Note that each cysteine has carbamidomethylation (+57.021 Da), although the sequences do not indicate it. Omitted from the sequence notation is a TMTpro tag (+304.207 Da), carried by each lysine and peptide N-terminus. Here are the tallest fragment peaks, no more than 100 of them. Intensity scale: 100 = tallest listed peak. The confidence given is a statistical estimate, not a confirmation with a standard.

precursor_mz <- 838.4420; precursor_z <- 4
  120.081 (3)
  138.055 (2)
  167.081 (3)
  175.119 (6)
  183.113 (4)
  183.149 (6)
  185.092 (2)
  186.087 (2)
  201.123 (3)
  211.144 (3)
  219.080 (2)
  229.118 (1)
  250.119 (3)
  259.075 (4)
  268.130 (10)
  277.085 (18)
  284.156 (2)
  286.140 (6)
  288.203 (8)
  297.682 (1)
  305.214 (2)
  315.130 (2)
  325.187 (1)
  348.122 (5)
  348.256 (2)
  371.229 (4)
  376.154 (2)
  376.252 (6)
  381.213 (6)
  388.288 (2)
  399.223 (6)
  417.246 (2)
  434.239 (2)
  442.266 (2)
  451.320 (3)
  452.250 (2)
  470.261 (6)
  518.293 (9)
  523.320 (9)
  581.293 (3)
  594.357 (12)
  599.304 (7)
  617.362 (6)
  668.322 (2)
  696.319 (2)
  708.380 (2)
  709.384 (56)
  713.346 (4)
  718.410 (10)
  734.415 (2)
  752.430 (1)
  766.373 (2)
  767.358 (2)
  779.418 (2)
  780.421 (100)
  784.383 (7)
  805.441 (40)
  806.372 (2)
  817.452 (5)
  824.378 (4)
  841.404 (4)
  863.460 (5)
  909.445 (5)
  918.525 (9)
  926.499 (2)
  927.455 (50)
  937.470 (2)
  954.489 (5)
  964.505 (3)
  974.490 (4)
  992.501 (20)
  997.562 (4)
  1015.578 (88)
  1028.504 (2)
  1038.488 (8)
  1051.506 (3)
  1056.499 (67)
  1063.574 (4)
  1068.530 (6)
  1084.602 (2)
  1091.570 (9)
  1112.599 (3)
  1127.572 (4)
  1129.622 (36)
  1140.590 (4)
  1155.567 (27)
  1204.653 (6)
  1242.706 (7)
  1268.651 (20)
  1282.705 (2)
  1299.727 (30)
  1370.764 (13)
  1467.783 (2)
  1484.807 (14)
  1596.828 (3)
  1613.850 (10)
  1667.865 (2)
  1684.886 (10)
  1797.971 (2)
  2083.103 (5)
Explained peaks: imm F at 120.081, internal PS-H2O at 167.081, y1 at 175.119, internal IS-H2O at 183.113, internal IP-CO at 183.149, internal PS at 185.092, internal NA at 186.087, internal IS at 201.123, internal IP at 211.144, internal AM[Oxidation] at 219.080, internal EV at 229.118, internal M[Oxidation]E-H2O at 259.075, internal PST-H2O at 268.130, internal M[Oxidation]E at 277.085, internal PST at 286.140, y2 at 288.203, cleaved tag at 305.214, internal AEN at 315.130, internal LNP at 325.187, internal AM[Oxidation]E at 348.122, a1 at 348.256, internal M[Oxidation]EV at 376.154, b1 at 376.252, internal IPST at 399.223, y3 at 417.246, internal PSTLA at 470.261, y4 at 518.293, b2 at 523.320, b3 at 594.357, internal PSTLAE at 599.304, y5 at 617.362, b4 at 709.384, y6 at 718.410, a5 at 752.430, b5 at 780.421, y7 at 805.441, b6-CH4SO at 863.460, b6-H2O at 909.445, y8 at 918.525, b6 at 927.455, b7-CH4SO at 992.501, y9-H2O at 997.562, y9 at 1015.578, a7 at 1028.504, b7-H2O at 1038.488, b7 at 1056.499, b8-CH4SO at 1091.570, y10-NH3 at 1112.599, a8 at 1127.572, y10 at 1129.622, b8 at 1155.567, b9-CH4SO at 1204.653, y11 at 1242.706, b9 at 1268.651, y12-NH3 at 1282.705, y12 at 1299.727, y13 at 1370.764, y14-NH3 at 1467.783, y14 at 1484.807, y15-NH3 at 1596.828, y15 at 1613.850, y16-NH3 at 1667.865, y16 at 1684.886, y17 at 1797.971, y20 at 2083.103
Possible peptides:
#1 AFADAM[Oxidation]EVIPSTLAENAGLNPISTVTELR, confident, 99%
Formula: C140[13C]7H241N35[15N]2O49S; Share of listed intensity explained: 89%; Backbone bonds with an ion: 26 of 28; Protein: T-complex protein 1 subunit delta (Cct4, Q7TPB1); Position in protein: 453-481; Taxon: Rattus norvegicus; Residues whose order the peaks leave open: P10-T12

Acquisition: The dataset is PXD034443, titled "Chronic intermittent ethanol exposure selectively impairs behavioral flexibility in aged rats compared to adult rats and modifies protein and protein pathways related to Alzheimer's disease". Biological source: Rattus norvegicus. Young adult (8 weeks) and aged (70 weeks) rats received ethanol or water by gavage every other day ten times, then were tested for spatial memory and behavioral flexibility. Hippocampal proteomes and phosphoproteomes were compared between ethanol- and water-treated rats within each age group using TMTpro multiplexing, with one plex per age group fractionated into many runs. Recorded for this sample: material: hippocampus; time: aged (70 weeks old at start); tmt mix: ethanol gavage and water gavage rats; fraction: 1. The protease here was trypsin. Recorded on Q Exactive HF.